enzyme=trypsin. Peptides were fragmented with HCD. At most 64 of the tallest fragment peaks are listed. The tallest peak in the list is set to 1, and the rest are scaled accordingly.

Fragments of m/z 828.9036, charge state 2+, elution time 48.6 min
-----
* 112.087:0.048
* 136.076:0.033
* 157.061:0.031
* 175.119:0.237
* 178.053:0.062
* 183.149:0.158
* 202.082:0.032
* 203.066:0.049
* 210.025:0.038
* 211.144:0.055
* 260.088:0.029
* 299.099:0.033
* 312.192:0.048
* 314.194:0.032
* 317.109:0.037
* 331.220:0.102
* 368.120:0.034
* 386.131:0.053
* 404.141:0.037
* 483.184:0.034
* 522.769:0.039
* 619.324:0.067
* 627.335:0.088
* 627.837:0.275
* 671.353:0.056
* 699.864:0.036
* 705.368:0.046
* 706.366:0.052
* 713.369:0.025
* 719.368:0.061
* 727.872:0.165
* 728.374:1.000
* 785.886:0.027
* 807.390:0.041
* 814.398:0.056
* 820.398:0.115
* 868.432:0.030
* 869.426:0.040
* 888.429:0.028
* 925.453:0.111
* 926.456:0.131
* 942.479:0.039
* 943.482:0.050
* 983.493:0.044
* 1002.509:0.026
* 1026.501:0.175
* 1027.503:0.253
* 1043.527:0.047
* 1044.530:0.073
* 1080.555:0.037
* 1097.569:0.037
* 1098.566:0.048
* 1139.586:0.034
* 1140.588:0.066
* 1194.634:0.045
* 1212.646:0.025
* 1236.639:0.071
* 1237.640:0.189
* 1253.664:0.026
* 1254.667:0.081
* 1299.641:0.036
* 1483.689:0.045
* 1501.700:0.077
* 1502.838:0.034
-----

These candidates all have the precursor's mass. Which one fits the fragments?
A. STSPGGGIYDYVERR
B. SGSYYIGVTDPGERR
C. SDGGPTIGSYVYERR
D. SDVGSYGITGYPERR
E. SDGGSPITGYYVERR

The peptide is SDGGSPITGYYVERR (E).

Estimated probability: 0.99
Identified fragments:
112.087: R-NH3 immonium
136.076: Y immonium
175.119: y1
202.082: int(GGS)
203.066: b2
260.088: b3
299.099: b4-H2O
312.192: int(PIT)
314.194: y2-NH3
317.109: b4
331.220: y2
386.131: b5-H2O
404.141: b5
483.184: b6-H2O
627.335: y10 2+
705.368: y5-NH3
727.872: y13 2+
868.432: y6-NH3
925.453: y7-NH3
942.479: y7
1026.501: y8-NH3
1043.527: y8
1139.586: y9-NH3
1236.639: y10-NH3
1253.664: y10